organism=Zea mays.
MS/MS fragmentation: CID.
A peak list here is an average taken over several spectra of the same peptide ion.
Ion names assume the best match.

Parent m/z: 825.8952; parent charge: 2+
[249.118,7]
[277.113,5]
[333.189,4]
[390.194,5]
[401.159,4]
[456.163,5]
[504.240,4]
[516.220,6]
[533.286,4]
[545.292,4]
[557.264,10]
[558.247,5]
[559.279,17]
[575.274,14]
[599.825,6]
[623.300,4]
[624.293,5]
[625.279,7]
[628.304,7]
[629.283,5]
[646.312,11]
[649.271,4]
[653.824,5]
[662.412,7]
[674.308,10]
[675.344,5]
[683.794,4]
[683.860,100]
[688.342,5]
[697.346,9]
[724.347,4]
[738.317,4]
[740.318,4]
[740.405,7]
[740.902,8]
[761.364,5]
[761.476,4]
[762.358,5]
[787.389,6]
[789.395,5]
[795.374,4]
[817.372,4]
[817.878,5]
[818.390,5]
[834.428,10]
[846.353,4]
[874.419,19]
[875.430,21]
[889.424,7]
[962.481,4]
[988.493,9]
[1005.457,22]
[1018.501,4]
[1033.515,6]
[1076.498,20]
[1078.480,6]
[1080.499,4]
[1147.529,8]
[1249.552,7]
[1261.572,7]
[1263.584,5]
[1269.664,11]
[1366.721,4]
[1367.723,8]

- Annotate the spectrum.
  y_2 +WK 333.19, y_4 +PE 559.28, y_5 +D 674.31, y_6 +I 787.39, y_7 +S 874.42, y_8 +M 1005.46, y_9 +A 1076.50, y_10 +A 1147.53, y_11 +N 1261.57, y_13²⁺ +FI 761.36, b_2 +EF 277.11, b_3 +I 390.19, b_4 +N 504.24, b_5 +A 575.27, b_6 +A 646.31, b_5-H2O 557.26, b_5-NH3 558.25, b_6-H2O 628.30, b_6-NH3 629.28, a_2 249.12, precursor-NH3²⁺ 817.37, precursor-NH3²⁺ 13C 817.88, precursor-NH3²⁺ 13C2 818.39, y_7 13C 875.43

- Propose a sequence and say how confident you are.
  EFINAAMSIDPEWK (confidence 99%)

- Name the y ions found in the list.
  y2, y4, y5, y6, y7, y8, y9, y10, y11 and y13.

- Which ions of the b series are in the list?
  b2, b3, b4, b5 and b6.